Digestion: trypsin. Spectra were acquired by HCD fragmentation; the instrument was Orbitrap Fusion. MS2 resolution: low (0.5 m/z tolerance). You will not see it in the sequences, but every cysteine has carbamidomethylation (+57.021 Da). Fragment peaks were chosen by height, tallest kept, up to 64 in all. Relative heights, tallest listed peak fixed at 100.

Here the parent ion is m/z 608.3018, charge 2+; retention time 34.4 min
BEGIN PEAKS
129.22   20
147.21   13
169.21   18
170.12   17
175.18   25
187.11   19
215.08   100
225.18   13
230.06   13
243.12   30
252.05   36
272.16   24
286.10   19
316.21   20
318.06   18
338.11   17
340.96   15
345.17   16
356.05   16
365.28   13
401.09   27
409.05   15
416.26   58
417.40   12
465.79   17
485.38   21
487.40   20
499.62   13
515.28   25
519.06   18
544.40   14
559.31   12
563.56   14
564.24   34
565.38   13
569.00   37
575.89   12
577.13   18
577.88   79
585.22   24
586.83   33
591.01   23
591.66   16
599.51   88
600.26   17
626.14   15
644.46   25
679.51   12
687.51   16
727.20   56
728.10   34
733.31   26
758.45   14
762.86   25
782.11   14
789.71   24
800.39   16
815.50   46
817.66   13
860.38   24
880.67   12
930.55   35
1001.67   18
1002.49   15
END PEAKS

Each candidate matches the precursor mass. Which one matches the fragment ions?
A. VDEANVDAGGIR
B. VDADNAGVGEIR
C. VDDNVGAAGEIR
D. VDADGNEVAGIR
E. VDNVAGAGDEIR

D: VDADGNEVAGIR.

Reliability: near certain, 99%
Explained peaks: y1 at 175.18, a2 at 187.11, b2 at 215.08, b3 at 286.10, y3 at 345.17, b4 at 401.09, y4 at 416.26, y4 iso1 at 417.40, y9 2+ at 465.79, y5 at 515.28, p-H2O 2+ at 599.51, y6 at 644.46, y7 at 758.45, b8 at 800.39, y8 at 815.50, y9 at 930.55, y10 at 1001.67